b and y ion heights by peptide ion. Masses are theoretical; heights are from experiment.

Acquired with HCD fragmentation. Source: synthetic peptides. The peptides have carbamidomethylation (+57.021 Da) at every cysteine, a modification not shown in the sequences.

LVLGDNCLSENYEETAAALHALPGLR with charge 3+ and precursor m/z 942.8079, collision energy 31
#1 175.119 [169] [y1]
#2 213.160 [999] [b2]
#3 288.203 [11] [y2]
#4 326.244 [112] [b3]
#5 345.224 [46] [y3]
#6 382.232 [181] [y7 2+]
#7 383.265 [36] [b4]
#8 438.774 [60] [y8 2+]
#9 442.277 [983] [y4]
#10 474.293 [57] [y9 2+]
#11 498.292 [70] [b5]
#12 509.811 [55] [y10 2+]
#13 545.330 [65] [y11 2+]
#14 555.361 [320] [y5]
#15 595.854 [74] [y12 2+]
#16 612.335 [61] [b6]
#17 626.398 [479] [y6]
#18 660.375 [86] [y13 2+]
#19 724.896 [107] [y14 2+]
#20 763.457 [539] [y7]
#21 772.366 [77] [b7]
#22 806.428 [112] [y15 2+]
#23 863.450 [124] [y16 2+]
#24 876.541 [210] [y8]
#25 885.450 [28] [b8]
#26 927.971 [100] [y17 2+]
#27 947.578 [239] [y9]
#28 971.487 [379] [y18 2+]
#29 972.482 [346] [b9]
#30 1018.616 [207] [y10]
#31 1028.029 [151] [y19 2+]
#32 1089.653 [138] [y11]
#33 1101.525 [20] [b10]
#34 1108.044 [70] [y20 2+]
#35 1190.700 [134] [y12]
#36 1215.567 [27] [b11]
#37 1222.579 [23] [y22 2+]
#38 1251.090 [70] [y23 2+]
#39 1307.632 [35] [y24 2+]
#40 1319.743 [99] [y13]
#41 1448.786 [69] [y14]
#42 1611.849 [30] [y15]
#43 1725.892 [14] [y16]

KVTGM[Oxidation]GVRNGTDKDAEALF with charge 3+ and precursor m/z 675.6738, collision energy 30
#1 166.086 [999] [y1]
#2 228.171 [134] [b2]
#3 279.170 [391] [y2]
#4 423.237 [120] [b8 2+]
#5 550.287 [78] [y5]
#6 616.806 [259] [b12 2+]
#7 680.854 [151] [b13 2+]
#8 738.367 [338] [b14 2+]
#9 773.886 [272] [b15 2+]
#10 820.391 [101] [y15 2+]
#11 838.407 [327] [b16 2+]
#12 848.902 [110] [y16 2+]
#13 873.926 [651] [b17 2+]
#14 899.425 [407] [y17 2+]
#15 930.468 [210] [b18 2+]
#16 948.960 [173] [y18 2+]

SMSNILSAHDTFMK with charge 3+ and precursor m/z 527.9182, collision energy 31
#1 147.113 [203] [y1]
#2 219.080 [286] [b2]
#3 278.153 [113] [y2]
#4 306.112 [21] [b3]
#5 389.681 [125] [y6 2+]
#6 425.200 [68] [y7 2+]
#7 468.716 [252] [y8 2+]
#8 525.258 [438] [y9 2+]
#9 526.269 [150] [y4]
#10 533.239 [14] [b5]
#11 581.800 [254] [y10 2+]
#12 638.821 [147] [y11 2+]
#13 641.296 [181] [y5]
#14 682.337 [999] [y12 2+]
#15 747.858 [53] [y13 2+]
#16 778.355 [274] [y6]
#17 849.392 [236] [y7]
#18 936.424 [917] [y8]
#19 1049.508 [549] [y9]
#20 1162.593 [77] [y10]

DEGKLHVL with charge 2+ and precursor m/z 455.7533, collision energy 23
#1 132.102 [73] [y1]
#2 231.170 [330] [y2]
#3 245.077 [481] [b2]
#4 302.098 [32] [b3]
#5 305.208 [4] [y5 2+]
#6 333.719 [335] [y6 2+]
#7 340.672 [484] [b6 2+]
#8 368.229 [83] [y3]
#9 390.206 [999] [b7 2+]
#10 398.240 [354] [y7 2+]
#11 430.193 [31] [b4]
#12 481.313 [144] [y4]
#13 543.277 [40] [b5]
#14 609.408 [44] [y5]
#15 666.430 [609] [y6]
#16 680.336 [673] [b6]
#17 779.405 [77] [b7]
#18 795.472 [11] [y7]

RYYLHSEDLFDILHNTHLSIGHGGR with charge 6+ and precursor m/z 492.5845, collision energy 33
#1 175.119 [63] [y1]
#2 213.614 [43] [y4 2+]
#3 242.121 [59] [b3 2+]
#4 242.125 [59] [y5 2+]
#5 289.162 [149] [y3]
#6 298.663 [39] [b4 2+]
#7 298.667 [39] [y6 2+]
#8 342.183 [71] [y7 2+]
#9 367.193 [103] [b5 2+]
#10 398.725 [65] [y8 2+]
#11 410.709 [63] [b6 2+]
#12 426.221 [78] [y4]
#13 429.222 [301] [y12 3+]
#14 466.916 [116] [y13 3+]
#15 467.254 [153] [y9 2+]
#16 475.230 [120] [b7 2+]
#17 483.235 [339] [b3]
#18 483.242 [339] [y5]
#19 504.611 [41] [y14 3+]
#20 517.778 [43] [y10 2+]
#21 532.743 [999] [b8 2+]
#22 542.953 [80] [y15 3+]
#23 574.800 [83] [y11 2+]
#24 589.285 [220] [b9 2+]
#25 596.319 [328] [b4]
#26 596.326 [328] [y6]
#27 643.329 [151] [y12 2+]
#28 683.358 [223] [y7]
#29 699.871 [82] [y13 2+]
#30 720.333 [238] [b11 2+]
#31 733.378 [76] [b5]
#32 796.442 [68] [y8]
#33 1064.480 [56] [b8]

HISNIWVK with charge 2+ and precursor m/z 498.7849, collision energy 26
#1 147.113 [311] [y1]
#2 246.181 [214] [y2]
#3 251.150 [576] [b2]
#4 338.182 [18] [b3]
#5 376.198 [112] [b6 2+]
#6 432.261 [105] [y3]
#7 452.225 [58] [b4]
#8 545.345 [20] [y4]
#9 565.309 [423] [b5]
#10 659.388 [31] [y5]
#11 746.420 [999] [y6]
#12 751.389 [325] [b6]
#13 850.457 [215] [b7]
#14 859.504 [382] [y7]

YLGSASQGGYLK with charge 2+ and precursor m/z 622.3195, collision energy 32
#1 147.113 [44] [y1]
#2 260.197 [40] [y2]
#3 277.155 [192] [b2]
#4 334.176 [53] [b3]
#5 412.219 [2] [y8 2+]
#6 421.208 [9] [b4]
#7 423.260 [34] [y3]
#8 480.282 [40] [y4]
#9 537.303 [130] [y5]
#10 540.788 [11] [y11 2+]
#11 665.362 [44] [y6]
#12 752.394 [183] [y7]
#13 821.379 [20] [b9]
#14 823.431 [140] [y8]
#15 910.463 [123] [y9]
#16 967.484 [999] [y10]
#17 1080.568 [94] [y11]

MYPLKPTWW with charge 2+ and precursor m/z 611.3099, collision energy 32
#1 205.097 [999] [y1]
#2 295.111 [295] [b2]
#3 391.176 [270] [y2]
#4 464.258 [918] [y7 2+]
#5 492.224 [83] [y3]
#6 589.277 [999] [y4]
#7 717.372 [503] [y5]
#8 830.456 [294] [y6]
#9 831.443 [70] [b7]
#10 927.509 [951] [y7]